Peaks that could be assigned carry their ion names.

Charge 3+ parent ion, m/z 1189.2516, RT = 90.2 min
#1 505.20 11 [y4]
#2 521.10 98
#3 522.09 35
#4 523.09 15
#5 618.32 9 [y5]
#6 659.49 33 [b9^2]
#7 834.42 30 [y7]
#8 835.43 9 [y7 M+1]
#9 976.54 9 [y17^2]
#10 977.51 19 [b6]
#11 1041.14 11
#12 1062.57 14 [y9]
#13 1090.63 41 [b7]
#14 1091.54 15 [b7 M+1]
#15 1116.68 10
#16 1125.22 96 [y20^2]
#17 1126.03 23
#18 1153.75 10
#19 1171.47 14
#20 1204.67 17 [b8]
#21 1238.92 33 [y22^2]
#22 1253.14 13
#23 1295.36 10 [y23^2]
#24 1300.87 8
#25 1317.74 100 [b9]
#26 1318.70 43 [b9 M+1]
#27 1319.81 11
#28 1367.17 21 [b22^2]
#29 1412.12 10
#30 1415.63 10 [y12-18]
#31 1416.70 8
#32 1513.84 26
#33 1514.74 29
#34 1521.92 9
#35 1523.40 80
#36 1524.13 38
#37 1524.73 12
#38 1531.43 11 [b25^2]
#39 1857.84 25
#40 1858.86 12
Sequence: [+304.2071]-DSQQTLINIPSLNDSDSEIEDISEIESNR
Confidence: probable
Theoretical neutral mass: 3564.7240 Da
Explained intensity: 52%
Bond coverage: 9 of 28
Source protein: Tight junction protein 2 (TJP2, Q9UDY2)
Location: 384-412
Taxon: Homo sapiens
Precursor neutral mass: 3564.733 Da
Residues whose order the peaks leave open: D1-L6, P10-L12, N13-E20, D21-I22, S23-E24, E26-R29

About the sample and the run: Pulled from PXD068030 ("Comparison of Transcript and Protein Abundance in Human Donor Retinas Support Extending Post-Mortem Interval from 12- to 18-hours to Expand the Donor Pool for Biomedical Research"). Taxon: Homo sapiens. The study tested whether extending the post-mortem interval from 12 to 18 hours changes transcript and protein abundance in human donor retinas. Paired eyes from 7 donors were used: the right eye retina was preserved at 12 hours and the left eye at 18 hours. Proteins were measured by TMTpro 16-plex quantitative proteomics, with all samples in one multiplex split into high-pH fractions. Sample details: material: retina (macular punch inferior to fovea); mixed in multiplex: post-mortem interval 12 h and 18 h, 7 donors; fraction: high pH fraction 20% acetonitrile. The protein sample was treated with trypsin for digestion. Instrument = Orbitrap Eclipse; fragmentation = CID. Fragment masses are of low resolution, good to about 0.5 m/z.